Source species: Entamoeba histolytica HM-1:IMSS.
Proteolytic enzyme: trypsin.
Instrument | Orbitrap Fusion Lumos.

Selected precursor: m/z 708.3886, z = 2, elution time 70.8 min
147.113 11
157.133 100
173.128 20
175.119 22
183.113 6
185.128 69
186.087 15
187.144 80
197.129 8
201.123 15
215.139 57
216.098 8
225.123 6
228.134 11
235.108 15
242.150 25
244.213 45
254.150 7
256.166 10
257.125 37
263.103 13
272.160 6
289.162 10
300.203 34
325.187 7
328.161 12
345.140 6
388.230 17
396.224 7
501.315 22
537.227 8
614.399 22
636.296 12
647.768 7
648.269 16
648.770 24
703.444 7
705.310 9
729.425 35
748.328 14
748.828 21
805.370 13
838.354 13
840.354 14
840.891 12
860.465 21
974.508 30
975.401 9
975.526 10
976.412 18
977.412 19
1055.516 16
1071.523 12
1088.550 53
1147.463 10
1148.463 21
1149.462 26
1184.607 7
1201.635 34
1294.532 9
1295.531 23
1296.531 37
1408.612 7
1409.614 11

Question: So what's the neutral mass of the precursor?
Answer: Mass (neutral) 1414.763 Da, computed as (m/z − 1.00728) × 2.

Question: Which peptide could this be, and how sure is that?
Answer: TLLNNMDIIVNR
Estimated probability: 99%
Lower-ranked matches: none in contention

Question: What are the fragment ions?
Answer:
y1 175.119
y2 289.162
y3 388.230
y4 501.315
y5 614.399
y6 729.425
y7 860.465
y8 974.508
y9 1088.550
y10 1201.635
b2 215.139
y9-NH3 1071.523
y10-NH3 1184.607
b2-H2O 197.129
a2 187.144
Likely interfering peptide: ALAGQALSIFGDHSDVMAC[Carbamidomethyl]R (3+), giving b2 185.128, b3 256.166, y4 537.227, y5 636.296, y7 838.354, y10 1147.463, y11 1294.532